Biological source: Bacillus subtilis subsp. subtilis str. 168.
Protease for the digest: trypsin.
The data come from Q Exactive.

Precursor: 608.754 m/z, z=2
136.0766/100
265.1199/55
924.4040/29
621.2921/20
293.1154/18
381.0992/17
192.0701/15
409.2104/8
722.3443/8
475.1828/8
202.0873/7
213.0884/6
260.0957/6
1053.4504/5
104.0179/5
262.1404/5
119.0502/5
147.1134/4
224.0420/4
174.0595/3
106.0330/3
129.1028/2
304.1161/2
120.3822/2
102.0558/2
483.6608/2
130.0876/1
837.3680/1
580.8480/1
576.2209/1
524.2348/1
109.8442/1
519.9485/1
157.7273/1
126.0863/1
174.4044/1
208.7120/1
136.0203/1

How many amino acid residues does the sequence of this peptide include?
Its length is 10 residues.

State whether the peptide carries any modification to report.
Modifications to report: none.

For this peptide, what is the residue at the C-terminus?
K = lysine.

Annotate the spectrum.
immonium Y	136.0766
a2	265.1199
y8	924.4040
y5	621.2921
b2	293.1154
y3	409.2104
y6	722.3443
internal PDFD	475.1828
internal PD	213.0884
y9	1053.4504
y2	262.1404
y1	147.1134
y1-H2O	129.1028
internal SDT	304.1161
immonium E	102.0558
y1-NH3	130.0876
y7	837.3680
y4	524.2348

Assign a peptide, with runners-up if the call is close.
YESDTPDFDK [confident]

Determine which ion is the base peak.
The signal at m/z 136.0766 is annotated immonium Y: the immonium ion of tyrosine.

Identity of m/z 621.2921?
m/z 621.2921 is y5: the last 5 residues (PDFDK), charge 1+.

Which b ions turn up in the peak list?
b2.